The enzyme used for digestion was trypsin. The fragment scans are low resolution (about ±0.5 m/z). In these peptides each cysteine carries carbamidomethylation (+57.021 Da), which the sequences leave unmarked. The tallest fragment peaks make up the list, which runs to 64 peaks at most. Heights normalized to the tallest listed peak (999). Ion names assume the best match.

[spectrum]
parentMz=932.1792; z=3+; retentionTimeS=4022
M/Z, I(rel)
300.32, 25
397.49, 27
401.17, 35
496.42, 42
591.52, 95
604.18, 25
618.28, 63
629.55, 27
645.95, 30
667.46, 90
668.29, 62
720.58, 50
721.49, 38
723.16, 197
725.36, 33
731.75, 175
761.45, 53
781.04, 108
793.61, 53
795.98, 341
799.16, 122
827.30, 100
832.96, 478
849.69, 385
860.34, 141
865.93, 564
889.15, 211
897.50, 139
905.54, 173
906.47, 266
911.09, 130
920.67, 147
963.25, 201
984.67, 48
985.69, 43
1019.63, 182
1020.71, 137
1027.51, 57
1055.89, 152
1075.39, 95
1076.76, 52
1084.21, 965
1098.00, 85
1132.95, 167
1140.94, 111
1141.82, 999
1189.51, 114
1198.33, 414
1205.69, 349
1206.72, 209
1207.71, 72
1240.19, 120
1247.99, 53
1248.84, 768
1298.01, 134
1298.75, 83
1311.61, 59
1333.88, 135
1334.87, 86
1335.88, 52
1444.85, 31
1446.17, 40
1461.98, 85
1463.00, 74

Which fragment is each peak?
865.93 (y23+++), 849.69 (y14++), 1205.69 (y10+), 906.47 (y15++), 1206.72 (y10+ isotope), 1019.63 (y9+), 731.75 (b14++ or y12++), 905.54 (y8+), 1020.71 (y9+ isotope), 1333.88 (b13+), 1298.01 (y23++), 799.16 (y21+++), 781.04 (y13++), 591.52 (y5+), 667.46 (b13++ or y11++), 1334.87 (b13+ isotope), 1461.98 (b14+), 1463.00 (b14+ isotope), 720.58 (y6+), 984.67 (b10+), 496.42 (b5-H2O+), 401.17 (b4+), 629.55 (b6+), 300.32 (b3+)

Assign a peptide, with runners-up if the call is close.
{"SLVTLDGGKLIHVQKWNGQETTLTR": "99%"}

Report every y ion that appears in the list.
y5, y6, y8, y9, y10, y13, y14, y15, y21 and y23.

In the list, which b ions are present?
b3, b4, b6, b10, b13 and b14.

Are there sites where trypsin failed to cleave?
2; cleavage was missed after K9 and K15.

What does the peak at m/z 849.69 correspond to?
m/z 849.69 represents y14++, namely the last 14 residues (HVQKWNGQETTLTR), charge 2+.